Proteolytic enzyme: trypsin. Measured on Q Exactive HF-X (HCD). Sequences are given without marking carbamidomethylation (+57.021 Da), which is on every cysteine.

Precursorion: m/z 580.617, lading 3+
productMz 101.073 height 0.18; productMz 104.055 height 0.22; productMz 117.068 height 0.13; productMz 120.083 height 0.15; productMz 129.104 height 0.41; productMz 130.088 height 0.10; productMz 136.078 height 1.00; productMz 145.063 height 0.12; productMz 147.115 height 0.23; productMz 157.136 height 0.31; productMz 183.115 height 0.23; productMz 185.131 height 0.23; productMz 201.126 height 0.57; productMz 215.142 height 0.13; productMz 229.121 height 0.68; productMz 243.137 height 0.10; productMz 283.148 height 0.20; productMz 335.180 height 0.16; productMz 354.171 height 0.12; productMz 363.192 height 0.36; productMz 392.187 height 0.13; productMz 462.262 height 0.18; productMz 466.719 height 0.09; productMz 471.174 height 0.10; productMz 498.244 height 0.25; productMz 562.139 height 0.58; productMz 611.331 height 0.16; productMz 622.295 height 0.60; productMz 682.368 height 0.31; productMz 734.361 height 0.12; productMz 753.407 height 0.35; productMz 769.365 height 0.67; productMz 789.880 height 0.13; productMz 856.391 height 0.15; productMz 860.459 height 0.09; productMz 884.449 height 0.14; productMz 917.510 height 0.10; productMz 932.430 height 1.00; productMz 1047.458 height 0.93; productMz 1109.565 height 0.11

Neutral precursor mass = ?
1738.829 Da. Working: subtract the proton mass 1.00728 from the m/z, then multiply by 3.

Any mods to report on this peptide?
No reportable modification.

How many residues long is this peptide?
17 amino acid residues.

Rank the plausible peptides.
1. GSQDDKGPAMAALYGMK: 0.99

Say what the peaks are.
* 101.073 = immonium Q
* 104.055 = immonium M
* 117.068 = a2
* 129.104 = y1-H2O
* 130.088 = y1-NH3
* 136.078 = immonium Y
* 145.063 = b2
* 147.115 = y1
* 335.180 = y3
* 498.244 = y4
* 611.331 = y5
* 682.368 = y6
* 734.361 = y14++
* 753.407 = y7
* 789.880 = y15-NH3++
* 856.391 = b9
* 884.449 = y8
* 1109.565 = y11

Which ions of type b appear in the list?
b2 and b9.

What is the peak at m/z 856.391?
mz=856.391; ion=b9; description=the first 9 residues (GSQDDKGPA), charge 1+

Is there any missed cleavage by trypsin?
Missed after K6; count 1.